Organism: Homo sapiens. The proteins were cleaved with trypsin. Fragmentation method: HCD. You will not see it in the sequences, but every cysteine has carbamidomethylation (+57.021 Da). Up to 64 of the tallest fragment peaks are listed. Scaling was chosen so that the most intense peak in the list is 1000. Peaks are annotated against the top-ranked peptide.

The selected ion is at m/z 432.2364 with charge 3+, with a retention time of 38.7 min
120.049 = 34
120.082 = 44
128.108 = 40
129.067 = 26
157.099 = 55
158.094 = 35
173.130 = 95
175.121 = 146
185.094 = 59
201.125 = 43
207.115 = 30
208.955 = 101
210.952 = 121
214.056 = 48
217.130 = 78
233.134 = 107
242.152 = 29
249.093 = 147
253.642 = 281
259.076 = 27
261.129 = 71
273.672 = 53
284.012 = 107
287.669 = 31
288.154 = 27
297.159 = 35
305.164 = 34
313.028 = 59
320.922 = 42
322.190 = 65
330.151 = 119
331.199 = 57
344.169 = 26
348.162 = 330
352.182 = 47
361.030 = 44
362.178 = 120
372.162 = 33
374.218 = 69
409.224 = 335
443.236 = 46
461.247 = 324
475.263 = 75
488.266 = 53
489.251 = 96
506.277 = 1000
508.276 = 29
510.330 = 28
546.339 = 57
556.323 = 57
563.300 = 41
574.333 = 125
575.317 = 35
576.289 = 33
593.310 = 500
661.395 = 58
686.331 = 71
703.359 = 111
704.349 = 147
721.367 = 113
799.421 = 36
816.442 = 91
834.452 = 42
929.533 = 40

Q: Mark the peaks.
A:
120.08: imm F
157.10: int. SP-CO
158.09: y1-NH3
173.13: a2
175.12: y1
185.09: int. SP
201.13: b2
233.13: int. M(ox)I-CO
242.15: int. LQ
249.09: int. TM(ox)
253.64: y4²⁺
261.13: int. M(ox)I
288.15: y5-H2O²⁺
297.16: y5²⁺
305.16: y2-NH3
322.19: y2
330.15: b3-H2O
344.17: int. TM(ox)I-H2O
348.16: b3
352.18: y6-H2O²⁺
362.18: int. TM(ox)I
409.22: y3
443.24: b4-H2O
461.25: b4
475.26: int. TM(ox)IL
488.27: y4-H2O
489.25: y4-NH3
506.28: y4
510.33: b5-CH4SO
546.34: a5
556.32: b5-H2O
574.33: b5
576.29: y5-NH3
593.31: y5
703.36: y6-H2O
704.35: y6-NH3
721.37: y6
816.44: y7-H2O
834.45: y7
929.53: y8-H2O

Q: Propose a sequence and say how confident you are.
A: VTM(ox)ILQSPSFR
ID confidence: 99%

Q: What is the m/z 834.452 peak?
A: The m/z 834.452 peak is y7, meaning the last 7 residues (LQSPSFR), charge 1+.

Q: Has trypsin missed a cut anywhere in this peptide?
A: None were missed.

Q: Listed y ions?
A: y1, y2, y3, y4, y5, y6 and y7.